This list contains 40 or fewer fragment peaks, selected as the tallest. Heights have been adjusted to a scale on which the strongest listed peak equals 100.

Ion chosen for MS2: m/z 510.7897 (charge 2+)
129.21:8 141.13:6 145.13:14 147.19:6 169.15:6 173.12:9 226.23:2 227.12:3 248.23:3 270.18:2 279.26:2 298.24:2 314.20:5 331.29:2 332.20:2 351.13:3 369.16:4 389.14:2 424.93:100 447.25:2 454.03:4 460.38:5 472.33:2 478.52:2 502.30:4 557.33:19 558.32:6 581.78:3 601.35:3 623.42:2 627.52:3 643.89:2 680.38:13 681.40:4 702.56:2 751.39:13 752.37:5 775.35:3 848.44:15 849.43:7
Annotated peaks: {"129.21": "y1-H2O", "145.13": "a2", "147.19": "y1", "173.12": "b2", "248.23": "y2", "270.18": "b3", "424.93": "y8 2+", "460.38": "y4", "623.42": "y5", "680.38": "y6", "681.40": "y6 iso1", "751.39": "y7", "752.37": "y7 iso1", "848.44": "y8", "849.43": "y8 iso1"}
Top candidate: TAPAGYLVTK
Probability: 99%
Modified residues: none; Formula: C47H77N11O14; Protein: Protocadherin alpha C2 (Pcdhac2, Q91Y09); Protein positions: 596-605; Protein's organism: Mus musculus; Precursor neutral mass: 1019.565 Da; Residues whose order the peaks leave open: T1-A2, L7-V8

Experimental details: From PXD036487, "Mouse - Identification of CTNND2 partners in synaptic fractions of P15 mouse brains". The biological source of the sample is Mus musculus. The study seeks binding partners of the synaptic protein CTNND2 (delta-catenin) in developing synapses. Synaptic membrane fractions from postnatal day 15 mouse brains were immunoprecipitated with an anti-CTNND2 antibody or control rabbit IgG, and the bound proteins were identified by LC-MS/MS. The sample: strain: Swiss; material: brain synaptic membrane fraction; time: postnatal day 15. Proteins were digested with trypsin. Instrument and fragmentation method: Orbitrap Fusion, HCD. The fragment scans are low resolution (about ±0.5 m/z).